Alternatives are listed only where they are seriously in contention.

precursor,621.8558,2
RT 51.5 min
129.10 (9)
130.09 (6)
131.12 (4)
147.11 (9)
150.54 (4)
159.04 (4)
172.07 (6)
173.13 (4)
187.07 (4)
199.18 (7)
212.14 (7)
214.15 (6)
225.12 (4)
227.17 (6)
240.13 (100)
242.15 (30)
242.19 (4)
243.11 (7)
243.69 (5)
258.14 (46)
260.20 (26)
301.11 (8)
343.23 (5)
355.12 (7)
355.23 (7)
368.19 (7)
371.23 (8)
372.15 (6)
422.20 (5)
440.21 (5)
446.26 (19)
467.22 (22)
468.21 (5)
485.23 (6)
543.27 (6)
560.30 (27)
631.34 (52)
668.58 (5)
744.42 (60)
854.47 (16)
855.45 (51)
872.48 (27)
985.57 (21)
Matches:
1) GSIIQLANGELK (99%)
Mods: none
Elemental formula: C54H95N15O18
Monoisotopic mass: 1241.6980 Da
Error: -0.7 ppm
Backbone bonds with an ion: 9 of 11
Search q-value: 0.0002
From protein: Ataxin-1 (Atxn1, P54254)
Protein's organism: Mus musculus
Observed mass: 1241.697 Da
Order taken from the database: G1-I3
Ion assignments: 129.10 -> y1-H2O, 130.09 -> y1-NH3, 147.11 -> y1, 172.07 -> int. NG, 187.07 -> int. GE, 199.18 -> int. II-CO, 214.15 -> int. IQ-CO, 227.17 -> int. II, 240.13 -> b3-H2O, 242.15 -> int. IQ, 242.19 -> y2-H2O, 243.11 -> int. ANG, 258.14 -> b3, 260.20 -> y2, 301.11 -> int. NGE, 343.23 -> a4, 355.23 -> int. IIQ, 371.23 -> b4, 372.15 -> int. ANGE, 446.26 -> y4, 543.27 -> y5-NH3, 560.30 -> y5, 631.34 -> y6, 744.42 -> y7, 854.47 -> b9, 855.45 -> y8-NH3, 872.48 -> y8, 985.57 -> y9

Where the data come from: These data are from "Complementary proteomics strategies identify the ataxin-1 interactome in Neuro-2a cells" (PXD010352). The sample was taken from Mus musculus. Digestion protease: trypsin. The experiment used Q Exactive as its mass spectrometer.